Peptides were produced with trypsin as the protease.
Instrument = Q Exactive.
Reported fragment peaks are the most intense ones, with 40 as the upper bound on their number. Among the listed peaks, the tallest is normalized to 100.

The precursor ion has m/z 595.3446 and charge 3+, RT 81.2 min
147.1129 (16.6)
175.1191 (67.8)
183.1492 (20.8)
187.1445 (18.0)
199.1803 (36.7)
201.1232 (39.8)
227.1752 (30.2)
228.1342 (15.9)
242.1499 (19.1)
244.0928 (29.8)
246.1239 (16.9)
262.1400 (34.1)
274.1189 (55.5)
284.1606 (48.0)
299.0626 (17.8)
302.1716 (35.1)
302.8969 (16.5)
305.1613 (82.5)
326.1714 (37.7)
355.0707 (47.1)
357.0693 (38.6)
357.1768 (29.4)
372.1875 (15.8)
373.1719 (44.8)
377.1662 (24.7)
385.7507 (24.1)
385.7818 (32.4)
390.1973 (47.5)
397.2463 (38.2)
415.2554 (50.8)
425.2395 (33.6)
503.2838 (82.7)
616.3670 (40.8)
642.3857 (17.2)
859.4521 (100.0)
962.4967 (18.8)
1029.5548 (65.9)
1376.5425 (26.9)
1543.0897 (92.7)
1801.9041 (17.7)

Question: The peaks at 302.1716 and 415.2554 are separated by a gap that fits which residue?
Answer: The peaks are 113.0838 apart, matching leucine or isoleucine (L/I) with residue mass 113.0841.

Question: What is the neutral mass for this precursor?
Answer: Mass (neutral) 1783.012 Da, computed as (m/z − 1.00728) × 3.

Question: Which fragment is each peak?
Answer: y1 at 147.1129 | y2 at 262.1400 | y3 at 390.1973 | y4 at 503.2838 | y5 at 616.3670 | y7 at 859.4521 | y9 at 1029.5548 | b3 at 302.1716 | b4 at 415.2554 | b6 at 642.3857 | y3-H2O at 372.1875 | y3-NH3 at 373.1719 | b3-H2O at 284.1606 | b4-H2O at 397.2463 | int(LL-CO) at 199.1803 | int(SL) at 201.1232 | int(LL) at 227.1752 | int(VQ) at 228.1342 | int(QL) at 242.1499 | int(DQ) at 244.0928 | int(LDQ) at 357.1768

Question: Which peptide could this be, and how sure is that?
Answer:
1) TSLLVQLGLDQLLQDK | high, 99%

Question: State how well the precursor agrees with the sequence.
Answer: The computed m/z is 595.3436; the error is therefore +1.6 ppm.

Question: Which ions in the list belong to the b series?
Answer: b3, b4 and b6.

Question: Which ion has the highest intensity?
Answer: m/z 859.4521 is identified as y7, representing the last 7 residues (DQLLQDK), charge 1+.